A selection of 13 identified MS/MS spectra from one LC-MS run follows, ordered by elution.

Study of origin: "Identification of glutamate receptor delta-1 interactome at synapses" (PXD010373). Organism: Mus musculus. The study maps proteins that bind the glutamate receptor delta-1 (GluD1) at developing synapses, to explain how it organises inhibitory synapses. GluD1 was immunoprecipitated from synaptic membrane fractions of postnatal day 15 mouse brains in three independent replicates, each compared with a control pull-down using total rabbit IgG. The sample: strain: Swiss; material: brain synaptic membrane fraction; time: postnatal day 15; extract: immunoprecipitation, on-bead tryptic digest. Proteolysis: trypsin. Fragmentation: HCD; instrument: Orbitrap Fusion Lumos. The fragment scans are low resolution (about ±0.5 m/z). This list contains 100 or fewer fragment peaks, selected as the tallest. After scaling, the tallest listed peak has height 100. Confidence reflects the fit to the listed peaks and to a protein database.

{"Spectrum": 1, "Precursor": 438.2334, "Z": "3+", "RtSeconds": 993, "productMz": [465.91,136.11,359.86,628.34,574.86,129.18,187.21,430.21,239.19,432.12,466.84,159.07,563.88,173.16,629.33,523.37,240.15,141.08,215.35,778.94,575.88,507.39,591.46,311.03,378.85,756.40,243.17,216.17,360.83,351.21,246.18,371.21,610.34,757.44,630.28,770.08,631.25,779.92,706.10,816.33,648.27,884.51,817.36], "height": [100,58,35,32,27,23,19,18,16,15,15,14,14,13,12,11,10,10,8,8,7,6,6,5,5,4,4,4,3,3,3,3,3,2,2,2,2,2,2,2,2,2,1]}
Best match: GEIEQKPTPASR (firm, 99%)
Residues whose order the peaks leave open: G1-E2, K6-T8, P9-R12
Labelled peaks: 159.07 (a2), 187.21 (b2), 215.35 (b4(2+) or y4(2+)), 378.85 (y7(2+)), 430.21 (y4), 507.39 (y9(2+)), 563.88 (y10(2+)), 610.34 (y6-H2O), 628.34 (y6 or y11(2+)), 756.40 (y7), 757.44 (y7+i), 884.51 (y8)

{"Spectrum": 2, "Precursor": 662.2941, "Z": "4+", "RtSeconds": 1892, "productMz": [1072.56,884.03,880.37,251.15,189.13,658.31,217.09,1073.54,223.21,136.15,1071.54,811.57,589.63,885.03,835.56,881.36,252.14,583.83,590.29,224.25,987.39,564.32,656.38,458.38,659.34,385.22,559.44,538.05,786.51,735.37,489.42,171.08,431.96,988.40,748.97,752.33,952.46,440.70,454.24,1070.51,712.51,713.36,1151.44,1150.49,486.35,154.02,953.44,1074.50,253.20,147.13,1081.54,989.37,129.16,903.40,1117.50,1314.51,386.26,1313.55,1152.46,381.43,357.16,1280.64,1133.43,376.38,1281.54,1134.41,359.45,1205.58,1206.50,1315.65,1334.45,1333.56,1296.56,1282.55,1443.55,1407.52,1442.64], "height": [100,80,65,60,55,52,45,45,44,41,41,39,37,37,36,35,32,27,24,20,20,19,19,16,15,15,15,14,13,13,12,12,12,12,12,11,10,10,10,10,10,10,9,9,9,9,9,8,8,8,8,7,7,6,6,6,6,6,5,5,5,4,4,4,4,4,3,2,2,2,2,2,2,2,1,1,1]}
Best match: SEYDRTQPPMQYYNSQGDTTHK (firm, 99%)
Residues whose order the peaks leave open: S1-E2, Y3-T6, N14-S15, G17-D18, T20-H21
Labelled peaks: 129.16 (y1-H2O), 136.15 (imm(Y)), 147.13 (y1), 189.13 (a2), 217.09 (b2), 385.22 (y3), 440.70 (b7(2+)), 486.35 (y4), 489.42 (b8(2+)), 538.05 (b9(2+)), 589.63 (y15(3+)), 658.31 (y6), 659.34 (y6+i), 735.37 (b6-NH3), 748.97 (b12(2+)), 752.33 (b6), 786.51 (y7), 835.56 (y14(2+)), 880.37 (b7), 881.36 (b7+i), 884.03 (y15(2+)), 987.39 (y9), 988.40 (y9+i), 1133.43 (y10-NH3), 1134.41 (y10-NH3+i), 1150.49 (y10), 1205.58 (b10), 1206.50 (b10+i), 1313.55 (y11), 1314.51 (y11+i), 1333.56 (b11)

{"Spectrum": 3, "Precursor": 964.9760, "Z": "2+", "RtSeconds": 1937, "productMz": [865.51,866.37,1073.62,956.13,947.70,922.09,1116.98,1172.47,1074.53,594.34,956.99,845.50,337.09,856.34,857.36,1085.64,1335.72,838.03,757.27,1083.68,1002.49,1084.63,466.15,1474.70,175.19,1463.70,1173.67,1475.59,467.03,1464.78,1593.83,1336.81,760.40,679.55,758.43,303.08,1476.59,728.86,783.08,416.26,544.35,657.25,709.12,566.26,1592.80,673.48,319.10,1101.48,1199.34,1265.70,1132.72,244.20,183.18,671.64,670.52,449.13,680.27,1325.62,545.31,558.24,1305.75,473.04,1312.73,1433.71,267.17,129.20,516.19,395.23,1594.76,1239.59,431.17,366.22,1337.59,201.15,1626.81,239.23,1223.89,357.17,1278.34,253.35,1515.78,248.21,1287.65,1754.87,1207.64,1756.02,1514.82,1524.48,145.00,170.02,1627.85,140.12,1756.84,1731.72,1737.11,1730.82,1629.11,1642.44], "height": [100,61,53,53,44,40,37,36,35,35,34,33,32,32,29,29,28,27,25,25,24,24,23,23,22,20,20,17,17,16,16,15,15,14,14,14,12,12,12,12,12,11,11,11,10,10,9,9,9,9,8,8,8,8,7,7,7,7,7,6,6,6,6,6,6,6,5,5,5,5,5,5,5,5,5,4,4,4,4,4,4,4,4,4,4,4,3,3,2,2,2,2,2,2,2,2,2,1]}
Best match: AQHEQYVAEAEEKLQR (firm, 99%)
Residues whose order the peaks leave open: A1-Q2, E9-E11
Labelled peaks: 175.19 (y1), 183.18 (b2-NH3), 303.08 (y2), 319.10 (b3-H2O), 337.09 (b3), 416.26 (y3), 449.13 (b4-NH3), 466.15 (b4), 544.35 (y4), 566.26 (a5), 594.34 (b5), 673.48 (y5), 757.27 (b6), 758.43 (b6+i), 856.34 (b7), 865.51 (y14(2+)), 956.13 (prec-H2O(2+)), 1002.49 (y8), 1073.62 (y9), 1074.53 (y9+i), 1172.47 (y10), 1239.59 (b11-NH3), 1335.72 (y11), 1336.81 (y11+i), 1463.70 (y12), 1464.78 (y12+i), 1592.80 (y13), 1626.81 (b14), 1627.85 (b14+i), 1754.87 (b15), 1756.02 (b15+i)

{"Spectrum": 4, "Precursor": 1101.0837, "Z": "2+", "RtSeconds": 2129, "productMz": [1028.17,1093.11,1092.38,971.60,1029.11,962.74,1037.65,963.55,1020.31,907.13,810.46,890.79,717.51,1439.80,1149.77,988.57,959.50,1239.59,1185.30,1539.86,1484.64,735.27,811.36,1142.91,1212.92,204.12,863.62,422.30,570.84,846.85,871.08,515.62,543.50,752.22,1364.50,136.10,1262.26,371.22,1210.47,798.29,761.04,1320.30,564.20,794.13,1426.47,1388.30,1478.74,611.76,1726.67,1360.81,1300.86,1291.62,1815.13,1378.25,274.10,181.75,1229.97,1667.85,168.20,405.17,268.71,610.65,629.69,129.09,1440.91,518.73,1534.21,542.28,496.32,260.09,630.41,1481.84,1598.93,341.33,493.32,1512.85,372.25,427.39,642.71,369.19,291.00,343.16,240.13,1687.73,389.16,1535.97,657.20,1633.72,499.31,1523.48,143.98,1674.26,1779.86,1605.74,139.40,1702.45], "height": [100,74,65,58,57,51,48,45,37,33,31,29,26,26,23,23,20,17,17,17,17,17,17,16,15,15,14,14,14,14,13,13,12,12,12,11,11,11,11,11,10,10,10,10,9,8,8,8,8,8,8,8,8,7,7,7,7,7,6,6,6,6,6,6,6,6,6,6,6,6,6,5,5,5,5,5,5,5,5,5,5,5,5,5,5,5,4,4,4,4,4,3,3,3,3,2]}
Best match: YEELQVTVGRHGDSLKEIK (firm, 99%)
Residues whose order the peaks leave open: Y1-E3, L4-V6, G9-D13, L15-K16
Labelled peaks: 129.09 (y1-H2O), 260.09 (y2), 371.22 (y3-H2O), 389.16 (y3), 422.30 (b3), 499.31 (y4-H2O), 630.41 (y5), 717.51 (y6), 761.04 (y14-H2O(2+)), 863.62 (b7), 890.79 (y16(2+)), 907.13 (b16(2+)), 962.74 (b8 or b17-H2O(2+)), 971.60 (b17(2+)), 1028.17 (b18(2+)), 1092.38 (prec-H2O(2+)), 1239.59 (y11), 1439.80 (y13), 1440.91 (y13+i), 1484.64 (b13), 1667.85 (b15-NH3), 1779.86 (y16)

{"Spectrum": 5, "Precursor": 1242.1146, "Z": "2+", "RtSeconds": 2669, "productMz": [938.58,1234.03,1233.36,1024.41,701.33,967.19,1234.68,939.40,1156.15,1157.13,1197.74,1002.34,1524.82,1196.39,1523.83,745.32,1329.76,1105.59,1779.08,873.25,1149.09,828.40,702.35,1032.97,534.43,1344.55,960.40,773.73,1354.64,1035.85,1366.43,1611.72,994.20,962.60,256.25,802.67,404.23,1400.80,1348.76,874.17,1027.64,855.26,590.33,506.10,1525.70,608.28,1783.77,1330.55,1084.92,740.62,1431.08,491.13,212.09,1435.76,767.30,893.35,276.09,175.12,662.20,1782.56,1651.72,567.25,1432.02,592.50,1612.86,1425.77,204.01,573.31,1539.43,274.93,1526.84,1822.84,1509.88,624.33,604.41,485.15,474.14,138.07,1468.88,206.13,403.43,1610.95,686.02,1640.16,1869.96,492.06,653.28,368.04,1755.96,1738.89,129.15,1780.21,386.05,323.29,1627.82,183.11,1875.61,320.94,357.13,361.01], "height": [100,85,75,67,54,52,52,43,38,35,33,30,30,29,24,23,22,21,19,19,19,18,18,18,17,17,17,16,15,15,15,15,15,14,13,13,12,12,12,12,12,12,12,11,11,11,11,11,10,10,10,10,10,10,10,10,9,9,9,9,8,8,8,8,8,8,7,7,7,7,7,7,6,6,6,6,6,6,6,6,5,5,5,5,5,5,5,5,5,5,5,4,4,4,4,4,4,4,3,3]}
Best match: TATYNGPPASPSLSHEATPLSQTR (firm, 99%)
Residues whose order the peaks leave open: T1-A2, P7-S10, P11-S14, E16-T18
Labelled peaks: 175.12 (y1), 276.09 (y2), 386.05 (y3-H2O), 404.23 (y3), 474.14 (y4-NH3), 491.13 (y4), 590.33 (b6-H2O), 604.41 (y5), 608.28 (b6), 701.33 (y6), 702.35 (y6+i), 855.26 (b9-H2O), 873.25 (b9 or y8), 938.58 (y18(2+)), 960.40 (b10), 967.19 (y19(2+)), 1002.34 (y9), 1024.41 (y20(2+)), 1105.59 (y21(2+)), 1156.15 (y22(2+)), 1233.36 (prec-H2O(2+)), 1234.03 (prec-NH3(2+)), 1344.55 (b14), 1523.83 (y14), 1782.56 (b18)

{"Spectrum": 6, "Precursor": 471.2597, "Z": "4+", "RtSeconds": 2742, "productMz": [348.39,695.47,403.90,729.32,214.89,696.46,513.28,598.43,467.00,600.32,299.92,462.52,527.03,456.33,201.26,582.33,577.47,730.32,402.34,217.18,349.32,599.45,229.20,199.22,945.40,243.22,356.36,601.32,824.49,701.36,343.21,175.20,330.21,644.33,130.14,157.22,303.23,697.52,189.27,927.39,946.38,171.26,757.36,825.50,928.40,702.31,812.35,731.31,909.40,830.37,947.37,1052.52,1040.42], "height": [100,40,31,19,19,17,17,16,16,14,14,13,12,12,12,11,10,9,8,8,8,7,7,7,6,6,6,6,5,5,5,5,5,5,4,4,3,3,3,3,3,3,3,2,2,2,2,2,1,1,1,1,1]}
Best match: RWIGSETDLEPPVVKR (firm, 99%)
Residues whose order the peaks leave open: R1-W2, P12-V13
Labelled peaks: 175.20 (y1), 299.92 (y5(2+)), 303.23 (y2), 343.21 (b2), 348.39 (y6(2+)), 402.34 (y3), 456.33 (b3), 467.00 (prec-H2O(4+)), 513.28 (b4), 527.03 (y9(2+)), 577.47 (y10(2+)), 582.33 (b5-H2O), 598.43 (y5), 599.45 (y5+i), 600.32 (b5), 601.32 (b5+i), 695.47 (y6), 696.46 (y6+i), 701.36 (a6), 729.32 (b6), 730.32 (b6+i), 824.49 (y7), 825.50 (y7+i), 927.39 (b8-H2O), 945.40 (b8), 946.38 (b8+i), 1052.52 (y9)

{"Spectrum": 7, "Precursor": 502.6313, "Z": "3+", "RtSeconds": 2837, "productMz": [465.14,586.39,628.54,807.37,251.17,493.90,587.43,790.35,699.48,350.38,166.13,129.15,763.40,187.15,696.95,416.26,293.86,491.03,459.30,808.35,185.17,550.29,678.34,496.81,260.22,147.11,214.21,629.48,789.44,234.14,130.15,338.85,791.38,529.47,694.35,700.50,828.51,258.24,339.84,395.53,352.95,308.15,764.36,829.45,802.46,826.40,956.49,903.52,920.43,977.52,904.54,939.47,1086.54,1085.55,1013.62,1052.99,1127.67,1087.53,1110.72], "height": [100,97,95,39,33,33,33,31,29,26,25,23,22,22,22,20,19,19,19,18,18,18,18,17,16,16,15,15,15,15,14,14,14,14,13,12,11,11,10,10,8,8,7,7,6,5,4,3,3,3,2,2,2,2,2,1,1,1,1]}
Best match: IHGLEQELGLLRK (firm, 99%)
Residues whose order the peaks leave open: L11-R12
Labelled peaks: 129.15 (y1-H2O), 147.11 (y1), 234.14 (y6(3+) or b2-NH3), 251.17 (b2), 293.86 (y5(2+)), 308.15 (b3), 350.38 (y6(2+)), 416.26 (y3), 465.14 (y12(3+)), 496.81 (prec-H2O(3+)), 529.47 (y4), 550.29 (b5), 586.39 (y5), 587.43 (y5+i), 628.54 (y11(2+)), 678.34 (b6), 696.95 (y12(2+)), 699.48 (y6), 700.50 (y6+i), 807.37 (b7), 808.35 (b7+i), 828.51 (y7), 829.45 (y7+i), 903.52 (b8-NH3), 920.43 (b8), 939.47 (y8-NH3), 956.49 (y8), 977.52 (b9), 1085.55 (y9)

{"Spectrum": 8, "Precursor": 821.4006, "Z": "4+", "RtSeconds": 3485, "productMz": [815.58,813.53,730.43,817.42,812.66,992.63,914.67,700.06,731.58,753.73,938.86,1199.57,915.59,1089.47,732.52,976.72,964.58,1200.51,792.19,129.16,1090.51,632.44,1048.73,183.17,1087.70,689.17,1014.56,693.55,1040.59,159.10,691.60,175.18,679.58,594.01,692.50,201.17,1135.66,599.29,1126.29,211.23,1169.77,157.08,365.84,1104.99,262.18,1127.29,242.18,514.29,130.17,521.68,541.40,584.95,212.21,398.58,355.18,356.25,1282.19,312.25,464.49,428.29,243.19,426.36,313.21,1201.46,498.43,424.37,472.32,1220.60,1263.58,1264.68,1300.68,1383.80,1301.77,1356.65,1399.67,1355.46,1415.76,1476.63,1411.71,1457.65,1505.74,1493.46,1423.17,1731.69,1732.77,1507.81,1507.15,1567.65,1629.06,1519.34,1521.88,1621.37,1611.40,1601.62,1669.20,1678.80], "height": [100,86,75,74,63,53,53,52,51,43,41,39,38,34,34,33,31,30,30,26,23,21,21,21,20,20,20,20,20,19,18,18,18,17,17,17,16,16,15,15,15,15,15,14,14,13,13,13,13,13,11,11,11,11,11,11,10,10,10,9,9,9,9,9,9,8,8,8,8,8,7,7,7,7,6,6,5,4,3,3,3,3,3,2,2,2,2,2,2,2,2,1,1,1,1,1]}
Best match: TTGTRETVVSGPLGVEDISPSM(+15.99)SPDDKSFTR (good, 90%)
Residues whose order the peaks leave open: T1-V8, E16-S21, M22-D25, D26-T30
Labelled peaks: 157.08 (y1-H2O), 175.18 (y1), 242.18 (b3-H2O), 594.01 (b12(2+)), 700.06 (y19(3+)), 730.43 (b7-NH3), 753.73 (y6), 813.53 (y23(3+)), 914.67 (y16(2+)), 992.63 (y18(2+)), 1014.56 (b10-H2O), 1089.47 (b11), 1090.51 (b11+i), 1126.29 (y21(2+)), 1169.77 (y22(2+)), 1199.57 (y10), 1200.51 (y10+i), 1356.65 (b14)

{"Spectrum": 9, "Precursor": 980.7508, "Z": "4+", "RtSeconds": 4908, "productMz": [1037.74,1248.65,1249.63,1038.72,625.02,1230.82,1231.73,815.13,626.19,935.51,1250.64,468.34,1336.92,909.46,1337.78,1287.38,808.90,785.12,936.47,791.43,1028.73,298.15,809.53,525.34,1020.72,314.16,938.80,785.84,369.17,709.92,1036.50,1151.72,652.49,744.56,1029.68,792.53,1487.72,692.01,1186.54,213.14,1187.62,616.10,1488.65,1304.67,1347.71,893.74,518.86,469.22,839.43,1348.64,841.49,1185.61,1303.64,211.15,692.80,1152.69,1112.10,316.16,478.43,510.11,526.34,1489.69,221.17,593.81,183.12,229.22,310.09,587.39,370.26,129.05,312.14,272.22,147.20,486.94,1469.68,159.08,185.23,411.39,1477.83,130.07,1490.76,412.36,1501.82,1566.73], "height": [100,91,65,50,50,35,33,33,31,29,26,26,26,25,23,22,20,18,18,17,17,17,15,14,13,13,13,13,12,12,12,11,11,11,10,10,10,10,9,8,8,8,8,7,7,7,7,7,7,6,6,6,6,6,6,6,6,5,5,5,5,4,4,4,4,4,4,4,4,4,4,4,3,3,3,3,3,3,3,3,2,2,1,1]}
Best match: IPQEPRPSPEGDPSPPPPPTPMSALVPDTPPDTPPALK (good, 90%)
Residues whose order the peaks leave open: I1-P2, Q3-D12, P13-S14, P19-T20, P21-A24, P27-D28, P30-T33, P34-L37
Labelled peaks: 129.05 (y1-H2O), 147.20 (y1), 183.12 (a2), 211.15 (b2), 314.16 (y3-NH3 or y6(2+)), 468.34 (y9(2+) or b4), 518.86 (y10(2+)), 525.34 (y5), 526.34 (y5+i), 625.02 (y12(2+)), 652.49 (b12(2+)), 744.56 (b14(2+)), 841.49 (b16(2+)), 935.51 (y9), 936.47 (y9+i), 938.80 (b18(2+)), 1028.73 (b20-H2O(2+)), 1036.50 (y10), 1037.74 (b20(2+)), 1151.72 (b22(2+) or y11), 1186.54 (b23-NH3(2+) or b23-H2O(2+)), 1230.82 (b24(2+)), 1248.65 (y12), 1249.63 (y12+i), 1287.38 (b25(2+)), 1303.64 (b12), 1336.92 (b26(2+)), 1347.71 (y13), 1348.64 (y13+i), 1469.68 (b14-H2O), 1487.72 (b14), 1488.65 (b14+i), 1566.73 (b15-H2O)

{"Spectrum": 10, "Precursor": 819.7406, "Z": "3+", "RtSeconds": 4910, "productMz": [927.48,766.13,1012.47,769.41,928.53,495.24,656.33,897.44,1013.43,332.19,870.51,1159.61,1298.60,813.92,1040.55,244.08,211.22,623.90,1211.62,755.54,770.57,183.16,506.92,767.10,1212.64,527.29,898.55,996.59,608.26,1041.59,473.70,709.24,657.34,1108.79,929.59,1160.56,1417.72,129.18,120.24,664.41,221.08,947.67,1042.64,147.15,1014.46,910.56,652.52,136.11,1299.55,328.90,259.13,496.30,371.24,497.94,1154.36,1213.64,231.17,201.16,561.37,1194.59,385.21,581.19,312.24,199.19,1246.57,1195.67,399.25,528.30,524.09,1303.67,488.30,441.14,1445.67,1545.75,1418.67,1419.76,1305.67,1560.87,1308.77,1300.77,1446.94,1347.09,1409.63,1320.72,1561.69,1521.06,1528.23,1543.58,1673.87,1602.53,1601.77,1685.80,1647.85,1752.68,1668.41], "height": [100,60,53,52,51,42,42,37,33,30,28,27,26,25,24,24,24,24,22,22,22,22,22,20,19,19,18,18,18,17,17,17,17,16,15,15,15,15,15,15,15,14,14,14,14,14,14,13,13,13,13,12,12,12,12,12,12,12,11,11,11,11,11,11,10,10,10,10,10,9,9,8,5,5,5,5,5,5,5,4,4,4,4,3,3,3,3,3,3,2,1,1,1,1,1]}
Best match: REIQEIQDFSGNLGDFIYGQK (firm, 99%)
Residues whose order the peaks leave open: R1-I3, G19-Q20
Labelled peaks: 129.18 (a1 or y1-H2O), 136.11 (imm(Y)), 147.15 (y1), 328.90 (b5(2+)), 332.19 (y3), 371.24 (a3), 385.21 (b6(2+)), 399.25 (b3), 495.24 (y4), 496.30 (y4+i), 506.92 (b8(2+)), 527.29 (b4), 608.26 (y5), 623.90 (b10(2+)), 652.52 (b11(2+)), 656.33 (b5), 657.34 (b5+i), 709.24 (b12(2+)), 755.54 (y6), 766.13 (b13(2+)), 769.41 (b6), 770.57 (b6+i), 813.92 (prec-H2O(3+)), 870.51 (y7), 897.44 (b7), 898.55 (b7+i), 927.48 (y8), 928.53 (y8+i), 1012.47 (b8), 1013.43 (b8+i), 1040.55 (y9), 1041.59 (y9+i), 1159.61 (b9), 1160.56 (b9+i), 1194.59 (y11-NH3), 1195.67 (y11-NH3+i), 1211.62 (y11), 1212.64 (y11+i), 1246.57 (b10), 1298.60 (y12), 1299.55 (y12+i), 1303.67 (b11), 1417.72 (b12), 1418.67 (b12+i), 1445.67 (y13), 1560.87 (y14), 1561.69 (y14+i), 1685.80 (b15-NH3)

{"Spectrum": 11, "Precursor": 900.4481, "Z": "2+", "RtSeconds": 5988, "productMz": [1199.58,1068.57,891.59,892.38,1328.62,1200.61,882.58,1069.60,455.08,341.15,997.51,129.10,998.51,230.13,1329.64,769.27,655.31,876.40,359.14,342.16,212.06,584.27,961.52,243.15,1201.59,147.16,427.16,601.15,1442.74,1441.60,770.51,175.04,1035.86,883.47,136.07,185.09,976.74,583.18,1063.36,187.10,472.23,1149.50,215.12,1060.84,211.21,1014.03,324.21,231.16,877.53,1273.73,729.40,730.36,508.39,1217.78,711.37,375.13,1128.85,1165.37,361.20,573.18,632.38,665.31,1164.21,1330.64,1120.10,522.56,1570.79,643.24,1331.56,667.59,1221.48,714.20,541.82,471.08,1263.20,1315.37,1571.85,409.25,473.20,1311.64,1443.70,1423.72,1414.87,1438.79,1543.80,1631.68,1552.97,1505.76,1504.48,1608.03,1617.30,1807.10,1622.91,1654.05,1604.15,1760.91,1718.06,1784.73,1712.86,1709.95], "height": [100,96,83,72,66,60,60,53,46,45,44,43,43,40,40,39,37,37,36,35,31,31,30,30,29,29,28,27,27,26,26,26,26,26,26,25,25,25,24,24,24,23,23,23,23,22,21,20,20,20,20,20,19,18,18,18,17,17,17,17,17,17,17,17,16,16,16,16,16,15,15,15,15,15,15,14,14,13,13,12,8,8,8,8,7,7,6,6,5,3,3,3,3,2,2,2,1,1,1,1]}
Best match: QTELEMADLNFFTLK (firm, 99%)
Residues whose order the peaks leave open: Q1-T2, T13-L14
Labelled peaks: 129.10 (y1-H2O), 147.16 (y1), 212.06 (b2-H2O), 230.13 (b2), 243.15 (y2-NH3), 341.15 (b3-H2O), 359.14 (b3), 361.20 (y3), 472.23 (b4), 508.39 (y4), 573.18 (a5), 583.18 (b5-H2O), 584.27 (b5-NH3), 601.15 (b5), 655.31 (y5), 665.31 (y11(2+)), 714.20 (b6-H2O), 769.27 (y6), 882.58 (y7), 883.47 (y7+i), 891.59 (prec-H2O(2+)), 997.51 (y8), 1068.57 (y9), 1069.60 (y9+i), 1199.58 (y10), 1200.61 (y10+i), 1311.64 (y11-NH3), 1328.62 (y11), 1329.64 (y11+i), 1423.72 (y12-H2O), 1441.60 (y12), 1442.74 (y12+i), 1570.79 (y13), 1571.85 (y13+i)

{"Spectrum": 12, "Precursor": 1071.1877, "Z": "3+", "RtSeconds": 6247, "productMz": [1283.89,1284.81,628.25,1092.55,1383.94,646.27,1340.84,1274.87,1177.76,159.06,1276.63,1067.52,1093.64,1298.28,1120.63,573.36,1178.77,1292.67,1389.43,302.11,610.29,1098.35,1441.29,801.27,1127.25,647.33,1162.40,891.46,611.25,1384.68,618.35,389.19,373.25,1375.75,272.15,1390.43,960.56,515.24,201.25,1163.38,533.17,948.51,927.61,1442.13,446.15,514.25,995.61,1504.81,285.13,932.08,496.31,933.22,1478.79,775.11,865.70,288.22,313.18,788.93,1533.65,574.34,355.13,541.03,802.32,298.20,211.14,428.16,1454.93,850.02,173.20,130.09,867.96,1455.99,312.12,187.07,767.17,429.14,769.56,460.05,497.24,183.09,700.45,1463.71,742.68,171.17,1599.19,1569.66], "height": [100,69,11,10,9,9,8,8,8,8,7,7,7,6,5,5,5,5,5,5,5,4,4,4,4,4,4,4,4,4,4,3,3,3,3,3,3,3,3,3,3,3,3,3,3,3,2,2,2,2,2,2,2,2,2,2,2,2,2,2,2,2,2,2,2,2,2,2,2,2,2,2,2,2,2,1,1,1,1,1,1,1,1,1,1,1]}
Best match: GSWDSLPDTSSTDRLDSVSIGSFLDTVTPR (firm, 99%)
Residues whose order the peaks leave open: G1-W3, P7-D8, S10-D13, R14-D16, S17-V18, S19-I20, G21-S22, F23-D25, T26-V27, P29-R30
Labelled peaks: 159.06 (imm(W)), 272.15 (y2), 373.25 (y3), 446.15 (b4), 515.24 (b5-H2O), 533.17 (b5), 573.36 (y5), 574.34 (y5+i), 628.25 (b6-H2O), 646.27 (b6), 647.33 (b6+i), 932.08 (y17(2+)), 948.51 (y8), 960.56 (b18(2+)), 1092.55 (y10), 1093.64 (y10+i), 1127.25 (y21(2+)), 1177.76 (y22(2+)), 1283.89 (y24(2+)), 1292.67 (y12), 1383.94 (y26(2+)), 1441.29 (y27(2+)), 1478.79 (y14)

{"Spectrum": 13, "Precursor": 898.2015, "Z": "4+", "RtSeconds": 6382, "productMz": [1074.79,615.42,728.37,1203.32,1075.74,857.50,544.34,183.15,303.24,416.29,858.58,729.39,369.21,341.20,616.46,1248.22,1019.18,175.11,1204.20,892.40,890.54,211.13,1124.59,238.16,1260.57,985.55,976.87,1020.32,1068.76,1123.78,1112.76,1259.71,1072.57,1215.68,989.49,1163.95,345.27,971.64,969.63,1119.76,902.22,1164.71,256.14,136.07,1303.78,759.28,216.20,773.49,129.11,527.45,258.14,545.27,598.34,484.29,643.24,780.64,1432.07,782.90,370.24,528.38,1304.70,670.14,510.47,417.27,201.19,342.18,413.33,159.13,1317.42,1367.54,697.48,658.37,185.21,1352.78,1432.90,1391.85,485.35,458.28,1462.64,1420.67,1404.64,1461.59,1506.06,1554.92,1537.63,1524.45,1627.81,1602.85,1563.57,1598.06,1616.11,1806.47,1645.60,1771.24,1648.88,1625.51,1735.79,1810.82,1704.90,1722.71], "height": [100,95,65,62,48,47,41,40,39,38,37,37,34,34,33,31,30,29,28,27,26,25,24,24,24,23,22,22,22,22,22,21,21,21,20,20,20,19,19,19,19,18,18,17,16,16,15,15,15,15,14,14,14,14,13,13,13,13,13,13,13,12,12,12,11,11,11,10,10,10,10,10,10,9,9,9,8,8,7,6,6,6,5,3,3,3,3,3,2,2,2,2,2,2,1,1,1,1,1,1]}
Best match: GTPIPDSSSTLASGEFTGVKELDDISQEIAQLQR (good, 90%)
Residues whose order the peaks leave open: G1-T2, P5-S7, S8-T17, G18-D24
Labelled peaks: 159.13 (b2), 175.11 (y1), 238.16 (b3-H2O), 256.14 (b3), 303.24 (y2), 341.20 (a4), 369.21 (b4), 416.29 (y3), 417.27 (y3+i), 544.34 (y4), 545.27 (y4+i), 598.34 (y5-NH3), 615.42 (y5), 616.46 (y5+i), 728.37 (y6), 729.39 (y6+i), 857.50 (y7), 971.64 (y17(2+)), 985.55 (y8), 1072.57 (y9), 1074.79 (y30(3+)), 1203.32 (b24(2+)), 1259.71 (b25(2+)), 1367.54 (b27(2+)), 1432.07 (b28(2+)), 1461.59 (y27(2+)), 1648.88 (b17)